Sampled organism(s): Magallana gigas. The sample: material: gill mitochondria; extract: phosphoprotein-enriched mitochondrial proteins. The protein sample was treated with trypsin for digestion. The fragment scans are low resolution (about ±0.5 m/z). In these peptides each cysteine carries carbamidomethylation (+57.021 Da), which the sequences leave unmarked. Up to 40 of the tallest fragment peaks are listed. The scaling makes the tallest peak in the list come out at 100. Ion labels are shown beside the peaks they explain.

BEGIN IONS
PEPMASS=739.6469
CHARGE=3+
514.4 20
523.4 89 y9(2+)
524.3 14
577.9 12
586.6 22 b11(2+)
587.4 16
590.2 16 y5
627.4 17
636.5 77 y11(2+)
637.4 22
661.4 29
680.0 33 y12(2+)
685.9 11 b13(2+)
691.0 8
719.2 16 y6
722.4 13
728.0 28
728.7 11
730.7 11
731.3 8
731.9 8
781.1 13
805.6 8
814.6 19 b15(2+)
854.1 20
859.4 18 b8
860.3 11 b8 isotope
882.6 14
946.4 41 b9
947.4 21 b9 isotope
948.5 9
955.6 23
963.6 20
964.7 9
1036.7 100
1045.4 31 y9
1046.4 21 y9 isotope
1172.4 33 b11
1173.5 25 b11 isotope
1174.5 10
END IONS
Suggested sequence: GRENESGESPEPTQEGNEDR [0.99]
Elemental formula: C85H133N29O41; Monoisotopic mass: 2215.9214 Da; Precursor error: -1.1 ppm; Share of listed intensity explained: 52%; Bond coverage: 6 of 19; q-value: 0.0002; Measured neutral mass: 2215.919 Da; Order not fixed by the main ion series: G1-E8, P10-E11, P12-T13, G16-R20